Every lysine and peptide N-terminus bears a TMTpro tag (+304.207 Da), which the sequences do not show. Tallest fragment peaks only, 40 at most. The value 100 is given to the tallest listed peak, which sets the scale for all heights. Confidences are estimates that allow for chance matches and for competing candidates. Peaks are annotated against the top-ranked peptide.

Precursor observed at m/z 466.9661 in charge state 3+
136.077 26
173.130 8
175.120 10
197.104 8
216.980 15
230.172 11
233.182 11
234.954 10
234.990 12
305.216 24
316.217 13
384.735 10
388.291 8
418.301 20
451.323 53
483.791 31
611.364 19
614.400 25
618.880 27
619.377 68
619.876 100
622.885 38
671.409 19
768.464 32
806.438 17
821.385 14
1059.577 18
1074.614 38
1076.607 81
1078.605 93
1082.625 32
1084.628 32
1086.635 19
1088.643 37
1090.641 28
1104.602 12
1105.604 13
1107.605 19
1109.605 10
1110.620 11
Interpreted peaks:
  451.32 y1
  671.41 y3
  768.46 y4
  384.74 y4++
  418.30 b1
  316.22 b3++
  614.40 b3-NH3
  136.08 imm(Y)
  305.22 cleaved tag
Top candidate: IGRPGYK (95%)
Elemental formula: C52[13C]14H109N13[15N]4O15; Monoisotopic mass: 1397.8640 Da; Bonds covered: 4 of 6; Observed mass: 1397.876 Da; Residues whose order the peaks leave open: G2-R3, G5-Y6

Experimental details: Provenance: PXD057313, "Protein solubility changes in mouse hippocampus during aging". The sample is from Mus musculus. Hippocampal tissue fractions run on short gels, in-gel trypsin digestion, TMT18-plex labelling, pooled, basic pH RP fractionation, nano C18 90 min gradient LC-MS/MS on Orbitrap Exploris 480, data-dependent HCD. Digest: trypsin. Note that the data were acquired on Orbitrap Exploris 480 with HCD fragmentation.